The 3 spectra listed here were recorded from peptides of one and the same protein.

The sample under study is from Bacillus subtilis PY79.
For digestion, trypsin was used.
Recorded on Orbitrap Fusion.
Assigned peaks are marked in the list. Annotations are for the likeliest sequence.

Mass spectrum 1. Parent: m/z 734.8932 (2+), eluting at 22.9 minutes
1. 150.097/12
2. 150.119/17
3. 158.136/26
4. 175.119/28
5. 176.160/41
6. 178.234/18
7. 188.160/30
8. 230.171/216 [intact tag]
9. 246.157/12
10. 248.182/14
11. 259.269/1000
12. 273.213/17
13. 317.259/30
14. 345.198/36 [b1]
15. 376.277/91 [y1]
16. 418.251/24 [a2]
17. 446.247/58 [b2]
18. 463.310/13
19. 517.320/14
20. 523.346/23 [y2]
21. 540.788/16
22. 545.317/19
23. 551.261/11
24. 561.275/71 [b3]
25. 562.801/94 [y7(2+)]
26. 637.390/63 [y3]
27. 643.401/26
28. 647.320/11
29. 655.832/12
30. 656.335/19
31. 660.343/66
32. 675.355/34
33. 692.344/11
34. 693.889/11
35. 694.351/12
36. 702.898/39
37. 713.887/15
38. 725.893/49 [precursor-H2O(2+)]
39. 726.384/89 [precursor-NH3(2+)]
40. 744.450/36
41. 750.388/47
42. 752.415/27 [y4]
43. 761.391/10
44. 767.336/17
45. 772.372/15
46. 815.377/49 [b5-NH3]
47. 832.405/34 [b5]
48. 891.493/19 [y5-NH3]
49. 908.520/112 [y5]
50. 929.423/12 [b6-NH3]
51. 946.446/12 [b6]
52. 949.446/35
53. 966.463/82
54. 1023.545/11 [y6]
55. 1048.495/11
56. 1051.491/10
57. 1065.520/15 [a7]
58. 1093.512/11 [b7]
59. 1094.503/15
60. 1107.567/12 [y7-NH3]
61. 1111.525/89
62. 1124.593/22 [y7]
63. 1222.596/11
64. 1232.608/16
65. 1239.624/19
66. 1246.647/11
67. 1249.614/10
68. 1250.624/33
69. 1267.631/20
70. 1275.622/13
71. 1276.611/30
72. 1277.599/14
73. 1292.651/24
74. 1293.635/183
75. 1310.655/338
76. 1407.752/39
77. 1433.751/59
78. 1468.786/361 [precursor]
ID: (+229.16)-DTDRDNFK(+229.16) (prob. 0.99)

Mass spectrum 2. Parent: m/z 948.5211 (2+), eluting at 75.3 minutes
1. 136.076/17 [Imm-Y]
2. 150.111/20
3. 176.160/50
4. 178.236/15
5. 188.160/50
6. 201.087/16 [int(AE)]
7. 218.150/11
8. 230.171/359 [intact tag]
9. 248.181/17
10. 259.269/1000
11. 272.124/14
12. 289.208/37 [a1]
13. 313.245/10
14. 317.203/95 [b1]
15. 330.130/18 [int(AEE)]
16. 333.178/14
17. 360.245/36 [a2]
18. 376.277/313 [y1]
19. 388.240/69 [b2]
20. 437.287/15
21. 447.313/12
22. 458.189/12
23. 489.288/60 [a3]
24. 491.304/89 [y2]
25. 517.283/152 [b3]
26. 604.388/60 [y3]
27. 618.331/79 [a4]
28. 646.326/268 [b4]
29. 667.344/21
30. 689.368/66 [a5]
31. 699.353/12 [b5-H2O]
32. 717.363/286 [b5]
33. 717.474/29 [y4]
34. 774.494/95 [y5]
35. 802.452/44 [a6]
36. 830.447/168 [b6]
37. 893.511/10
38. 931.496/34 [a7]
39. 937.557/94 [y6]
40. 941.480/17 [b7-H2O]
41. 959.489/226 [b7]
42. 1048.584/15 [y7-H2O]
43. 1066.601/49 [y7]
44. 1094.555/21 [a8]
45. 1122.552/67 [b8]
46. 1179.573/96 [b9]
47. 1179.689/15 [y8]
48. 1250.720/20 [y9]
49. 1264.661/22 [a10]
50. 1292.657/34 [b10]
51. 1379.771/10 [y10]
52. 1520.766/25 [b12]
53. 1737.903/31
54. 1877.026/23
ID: (+229.16)-SAEEALEYGLIDK(+229.16) (prob. 0.99)

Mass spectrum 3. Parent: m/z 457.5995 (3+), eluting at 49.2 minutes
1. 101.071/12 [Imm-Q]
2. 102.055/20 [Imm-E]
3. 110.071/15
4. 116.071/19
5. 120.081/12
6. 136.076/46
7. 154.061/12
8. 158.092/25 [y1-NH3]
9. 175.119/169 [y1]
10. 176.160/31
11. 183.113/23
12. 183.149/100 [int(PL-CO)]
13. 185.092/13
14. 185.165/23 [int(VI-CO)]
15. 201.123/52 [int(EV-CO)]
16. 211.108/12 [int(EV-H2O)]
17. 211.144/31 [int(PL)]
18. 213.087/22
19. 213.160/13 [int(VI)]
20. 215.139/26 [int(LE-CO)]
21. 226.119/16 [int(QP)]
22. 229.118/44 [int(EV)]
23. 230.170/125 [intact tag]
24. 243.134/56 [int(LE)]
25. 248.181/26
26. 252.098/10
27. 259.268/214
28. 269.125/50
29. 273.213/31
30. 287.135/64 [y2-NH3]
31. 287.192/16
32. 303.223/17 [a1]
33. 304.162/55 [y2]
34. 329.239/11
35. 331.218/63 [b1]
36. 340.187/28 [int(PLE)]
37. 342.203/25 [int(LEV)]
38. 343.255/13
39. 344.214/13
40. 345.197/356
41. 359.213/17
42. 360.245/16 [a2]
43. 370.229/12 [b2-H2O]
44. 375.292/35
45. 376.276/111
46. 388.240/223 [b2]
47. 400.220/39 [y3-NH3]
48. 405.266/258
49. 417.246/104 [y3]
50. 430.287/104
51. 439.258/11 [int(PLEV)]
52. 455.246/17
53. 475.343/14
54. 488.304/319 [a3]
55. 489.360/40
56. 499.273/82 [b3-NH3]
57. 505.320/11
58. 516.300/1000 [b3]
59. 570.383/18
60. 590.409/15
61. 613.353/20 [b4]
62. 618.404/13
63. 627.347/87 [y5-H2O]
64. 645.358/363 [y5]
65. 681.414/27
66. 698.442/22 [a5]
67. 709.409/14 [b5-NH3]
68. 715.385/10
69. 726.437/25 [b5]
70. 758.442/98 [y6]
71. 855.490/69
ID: (+229.16)-TGQPLEVIER (prob. 0.99)

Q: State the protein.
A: ATP-dependent Clp protease proteolytic subunit (clpP, P80244).

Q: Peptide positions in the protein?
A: TGQPLEVIER (158-167), DTDRDNFK (168-175), SAEEALEYGLIDK (176-188).

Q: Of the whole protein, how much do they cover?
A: Sequence coverage is 16% (31 of 197 residues).